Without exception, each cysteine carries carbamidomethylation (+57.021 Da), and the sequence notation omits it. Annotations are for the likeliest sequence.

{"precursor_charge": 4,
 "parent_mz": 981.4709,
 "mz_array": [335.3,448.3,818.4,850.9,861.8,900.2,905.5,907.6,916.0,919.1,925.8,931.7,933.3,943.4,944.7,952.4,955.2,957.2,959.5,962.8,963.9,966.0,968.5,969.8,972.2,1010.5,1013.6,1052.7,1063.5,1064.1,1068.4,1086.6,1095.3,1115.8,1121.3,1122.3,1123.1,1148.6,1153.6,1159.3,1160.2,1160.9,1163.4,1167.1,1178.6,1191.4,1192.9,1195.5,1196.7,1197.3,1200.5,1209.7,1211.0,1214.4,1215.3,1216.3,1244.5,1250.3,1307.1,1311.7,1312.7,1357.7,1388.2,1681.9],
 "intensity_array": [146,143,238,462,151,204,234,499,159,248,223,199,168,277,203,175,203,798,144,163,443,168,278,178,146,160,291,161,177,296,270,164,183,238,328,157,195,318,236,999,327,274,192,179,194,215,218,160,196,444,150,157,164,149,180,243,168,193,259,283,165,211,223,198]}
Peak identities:
335.3 → y2
448.3 → y3
818.4 → b7
850.9 → b15^2
905.5 → y7
907.6 → b16^2
957.2 → b17^2
1013.6 → b18^2
1064.1 → b19^2
1148.6 → y9
1159.3 → b30^3
1197.3 → b31^3
1250.3 → b22^2
1307.1 → b23^2
1311.7 → y10 or y22^2
1388.2 → b24^2
1681.9 → b29^2
Best hit: HDEVHTVPWAENTALLVLTEENLYDQNDDIICR - fairly confident, 90%
Calculated monoisotopic mass: 3921.8479 Da | Precursor error: +1.7 ppm | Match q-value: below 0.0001 | Neutral mass: 3921.854 Da | Stretches of unproven order: H1-V7, P8-L15, E20-N22, D25-Q26, N27-D29, C32-R33

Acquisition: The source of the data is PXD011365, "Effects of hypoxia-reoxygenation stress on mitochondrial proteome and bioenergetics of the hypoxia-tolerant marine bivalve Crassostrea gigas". Species of origin: Magallana gigas. Recorded for this sample: material: gill mitochondria; extract: phosphoprotein-enriched mitochondrial proteins. The digestion used trypsin. The fragment scans are low resolution (about ±0.5 m/z).